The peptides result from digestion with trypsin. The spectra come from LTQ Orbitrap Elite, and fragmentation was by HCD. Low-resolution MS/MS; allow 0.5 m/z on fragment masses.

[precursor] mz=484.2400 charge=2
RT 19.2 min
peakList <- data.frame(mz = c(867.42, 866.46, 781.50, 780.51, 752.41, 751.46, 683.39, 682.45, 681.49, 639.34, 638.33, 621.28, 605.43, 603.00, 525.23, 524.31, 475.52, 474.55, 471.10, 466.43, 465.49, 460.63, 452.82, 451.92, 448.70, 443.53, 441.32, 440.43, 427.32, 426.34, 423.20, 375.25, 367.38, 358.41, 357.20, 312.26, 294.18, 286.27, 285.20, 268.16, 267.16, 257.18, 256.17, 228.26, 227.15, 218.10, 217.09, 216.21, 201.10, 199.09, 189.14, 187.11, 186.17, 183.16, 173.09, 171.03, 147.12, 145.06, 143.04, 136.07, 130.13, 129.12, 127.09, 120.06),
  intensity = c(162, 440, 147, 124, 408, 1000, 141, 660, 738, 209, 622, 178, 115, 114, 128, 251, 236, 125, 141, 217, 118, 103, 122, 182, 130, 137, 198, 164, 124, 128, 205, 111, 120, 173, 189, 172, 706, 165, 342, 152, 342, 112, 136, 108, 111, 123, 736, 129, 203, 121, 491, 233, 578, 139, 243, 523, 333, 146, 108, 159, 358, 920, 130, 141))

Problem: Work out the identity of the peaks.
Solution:
| m/z | ion |
|---|---|
| 147.12 | y1 +K |
| 294.18 | y2 +F |
| 423.20 | y3 +E |
| 524.31 | y4 +T |
| 638.33 | y5 +N |
| 751.46 | y6 +L |
| 866.46 | y7 +D |
| 217.09 | b2 +TD |
| 129.12 | y1-H2O |
| 621.28 | y5-NH3 |
| 199.09 | b2-H2O |
| 312.26 | b3-H2O |
| 189.14 | a2 |
| 475.52 | precursor-H2O²⁺ |
| 120.06 | immonium F |
| 639.34 | y5+i |
| 752.41 | y6+i |
| 867.42 | y7+i |

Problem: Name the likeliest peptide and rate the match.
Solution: TDLNTEFK (99%)

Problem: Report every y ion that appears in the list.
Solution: y1, y2, y3, y4, y5, y6 and y7.